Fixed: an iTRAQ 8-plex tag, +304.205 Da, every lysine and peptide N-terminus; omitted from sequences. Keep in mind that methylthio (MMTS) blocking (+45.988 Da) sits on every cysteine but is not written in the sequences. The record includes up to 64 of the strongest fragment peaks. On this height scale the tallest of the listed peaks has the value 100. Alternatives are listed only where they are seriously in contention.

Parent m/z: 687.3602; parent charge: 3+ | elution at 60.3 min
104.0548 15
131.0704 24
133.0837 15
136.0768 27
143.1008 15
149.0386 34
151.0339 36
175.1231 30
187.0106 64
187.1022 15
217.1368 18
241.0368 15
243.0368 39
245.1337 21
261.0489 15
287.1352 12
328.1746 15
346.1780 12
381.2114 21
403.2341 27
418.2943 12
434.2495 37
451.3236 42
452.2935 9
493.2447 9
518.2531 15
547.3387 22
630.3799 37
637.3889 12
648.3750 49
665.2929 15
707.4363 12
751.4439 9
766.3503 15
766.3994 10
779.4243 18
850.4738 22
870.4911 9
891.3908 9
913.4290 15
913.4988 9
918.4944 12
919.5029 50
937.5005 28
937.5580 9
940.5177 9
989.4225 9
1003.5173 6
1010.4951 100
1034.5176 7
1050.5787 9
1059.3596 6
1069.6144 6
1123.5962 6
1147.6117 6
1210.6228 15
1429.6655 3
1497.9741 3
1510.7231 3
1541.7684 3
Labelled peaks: y3 +VER at 403.2341; y4 +D at 518.2531; y7 +FTF at 913.4290; y8 +P at 1010.4951; y9 +L at 1123.5962; y10 +S at 1210.6228; b1 +E at 434.2495; b2 +L at 547.3387; b3 +T at 648.3750; b4 +M at 779.4243; b5 +A at 850.4738; b6 +S at 937.5005; b7 +L at 1050.5787; b8 +P at 1147.6117; y2-NH3 at 287.1352; b3-H2O at 630.3799; b6-H2O at 919.5029; int LTM at 346.1780; int PFTF at 493.2447; imm. M at 104.0548
Best candidate: ELTMASLPFTFDVER 0.99
Modifications: only the fixed ones; Monoisotopic mass: 2059.0603 Da; Precursor mass error: -0.7 ppm; Protein: 5'-3' exoribonuclease 2 (XRN2, Q9H0D6); Neutral mass: 2059.059 Da; Order not shown by the fragments: F9-F11, V13-R15

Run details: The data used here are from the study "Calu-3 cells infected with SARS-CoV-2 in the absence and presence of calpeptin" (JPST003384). The sample comes from Homo sapiens. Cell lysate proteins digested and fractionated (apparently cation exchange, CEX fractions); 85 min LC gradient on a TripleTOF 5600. Sample details: strain: Calu-3; material: cells. Proteolysis: trypsin. MS instrument: TripleTOF 5600.